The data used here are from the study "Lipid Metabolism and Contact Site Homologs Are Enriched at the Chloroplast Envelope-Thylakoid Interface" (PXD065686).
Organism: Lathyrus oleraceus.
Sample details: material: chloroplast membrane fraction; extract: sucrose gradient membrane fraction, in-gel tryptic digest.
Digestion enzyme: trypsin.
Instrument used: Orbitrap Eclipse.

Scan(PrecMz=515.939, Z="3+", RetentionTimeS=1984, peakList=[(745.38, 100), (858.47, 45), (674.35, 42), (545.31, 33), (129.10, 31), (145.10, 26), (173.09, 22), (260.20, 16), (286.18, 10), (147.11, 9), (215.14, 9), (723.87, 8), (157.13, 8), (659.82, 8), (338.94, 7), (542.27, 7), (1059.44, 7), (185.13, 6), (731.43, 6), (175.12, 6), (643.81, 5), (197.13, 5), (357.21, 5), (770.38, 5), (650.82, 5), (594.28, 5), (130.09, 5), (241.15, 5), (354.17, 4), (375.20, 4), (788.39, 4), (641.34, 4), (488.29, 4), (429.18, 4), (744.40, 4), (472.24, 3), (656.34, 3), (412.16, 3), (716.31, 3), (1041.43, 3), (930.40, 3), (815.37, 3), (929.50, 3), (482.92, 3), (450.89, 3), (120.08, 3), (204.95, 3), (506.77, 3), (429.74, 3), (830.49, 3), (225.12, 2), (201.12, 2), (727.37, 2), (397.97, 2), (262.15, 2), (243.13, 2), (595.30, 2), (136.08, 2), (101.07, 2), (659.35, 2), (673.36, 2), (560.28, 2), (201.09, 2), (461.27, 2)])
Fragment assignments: 147.11: y1, 260.20: y2, 731.43: y6, 830.49: y7, 595.30: y10^2+, 659.82: y11^2+, 723.87: y12^2+, 482.92: y12^3+, 357.21: b3, 472.24: b4, 716.31: b6, 815.37: b7, 930.40: b8, 643.81: b11^2+, 129.10: y1-H2O, 130.09: y1-NH3, 650.82: y11-H2O^2+
Assignment: VKEDDEVDKLDIK
Estimated confidence: 99%
Close rivals: n/a
PTMs: none
Molecular formula: C66H112N16O26
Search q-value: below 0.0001
Source protein: CCHC-type domain-containing protein (KIW84_043917, A0A9D5APQ1)
Observed mass: 1544.795 Da
Order not shown by the fragments: D5-E6, K9-D11